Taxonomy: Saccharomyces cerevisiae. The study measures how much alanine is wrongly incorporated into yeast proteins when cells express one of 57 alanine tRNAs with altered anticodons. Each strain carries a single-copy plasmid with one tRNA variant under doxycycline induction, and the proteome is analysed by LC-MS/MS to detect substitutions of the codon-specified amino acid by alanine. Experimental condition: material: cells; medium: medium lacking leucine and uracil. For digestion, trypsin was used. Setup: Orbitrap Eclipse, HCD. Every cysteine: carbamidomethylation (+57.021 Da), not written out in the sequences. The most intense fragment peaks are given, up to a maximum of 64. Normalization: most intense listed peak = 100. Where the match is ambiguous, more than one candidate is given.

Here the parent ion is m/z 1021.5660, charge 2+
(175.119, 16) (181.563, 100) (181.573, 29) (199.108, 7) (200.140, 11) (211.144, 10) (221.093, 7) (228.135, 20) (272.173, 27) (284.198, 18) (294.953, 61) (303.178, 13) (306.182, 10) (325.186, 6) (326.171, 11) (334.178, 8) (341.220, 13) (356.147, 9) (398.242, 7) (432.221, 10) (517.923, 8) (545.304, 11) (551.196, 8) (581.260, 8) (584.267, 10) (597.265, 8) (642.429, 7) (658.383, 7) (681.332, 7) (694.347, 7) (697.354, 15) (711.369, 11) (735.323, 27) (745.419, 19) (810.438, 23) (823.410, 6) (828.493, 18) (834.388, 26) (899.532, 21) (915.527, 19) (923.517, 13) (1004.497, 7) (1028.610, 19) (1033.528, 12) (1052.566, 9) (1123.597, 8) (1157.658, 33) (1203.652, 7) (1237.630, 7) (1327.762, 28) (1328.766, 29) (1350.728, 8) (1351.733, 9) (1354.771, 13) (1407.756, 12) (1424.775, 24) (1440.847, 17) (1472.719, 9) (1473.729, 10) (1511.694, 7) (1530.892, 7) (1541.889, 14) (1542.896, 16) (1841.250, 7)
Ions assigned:
  175.119 y1
  303.178 y2
  432.221 y3
  545.304 y4
  658.383 y5
  745.419 y6
  915.527 y7
  1028.610 y8
  1157.658 y9
  1327.762 y10
  1440.847 y11
  1541.889 y12
  228.135 b2
  584.267 b6-H2O
  697.354 b7-H2O
  200.140 a2
  1328.766 y10 M+1
  1542.896 y12 M+1
Sequence: NLDSATLK[Acetyl]EIK[Acetyl]SIIEQR [very likely, 90%]
PTMs: acetylation on K8 and acetylation on K11
Chemical formula: C88H152N24O31
Calculated mass: 2041.1055 Da
Cleavages seen: 13 of 16
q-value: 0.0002
Observed mass: 2041.117 Da